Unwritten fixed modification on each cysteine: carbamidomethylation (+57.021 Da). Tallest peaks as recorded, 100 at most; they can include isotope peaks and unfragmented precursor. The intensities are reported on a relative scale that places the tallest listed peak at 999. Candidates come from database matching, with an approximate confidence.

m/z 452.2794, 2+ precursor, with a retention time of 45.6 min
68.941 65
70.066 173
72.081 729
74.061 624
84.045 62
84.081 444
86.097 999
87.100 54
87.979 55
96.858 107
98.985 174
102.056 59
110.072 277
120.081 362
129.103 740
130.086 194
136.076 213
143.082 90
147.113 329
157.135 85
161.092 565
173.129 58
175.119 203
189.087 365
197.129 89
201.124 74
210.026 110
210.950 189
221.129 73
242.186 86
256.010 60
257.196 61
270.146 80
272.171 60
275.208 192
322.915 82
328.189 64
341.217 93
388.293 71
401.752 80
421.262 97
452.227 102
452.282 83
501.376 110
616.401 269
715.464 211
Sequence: TSVDLLKK [confident]
Elemental formula: C40H74N10O13
Mass error: +0.6 ppm
Intensity explained: 68%
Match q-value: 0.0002
Matched peaks: 72.081 (imm V), 74.061 (a1), 84.081 (imm K-NH3), 86.097 (imm L/I), 87.100 (imm L/I iso1), 129.103 (y1-H2O), 130.086 (y1-NH3), 147.113 (y1), 161.092 (a2), 189.087 (b2), 242.186 (LK internal), 257.196 (y2-H2O), 270.146 (b3-H2O), 275.208 (y2), 328.189 (VDL internal), 388.293 (y3), 401.752 (y7(2+)), 452.282 (parent(2+)), 501.376 (y4), 616.401 (y5), 715.464 (y6)

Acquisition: The sample was prepared from Arabidopsis thaliana. Recorded for this sample: strain: Col-0; material: flower buds. Proteins were subjected to digestion with trypsin. Data acquired on Q Exactive.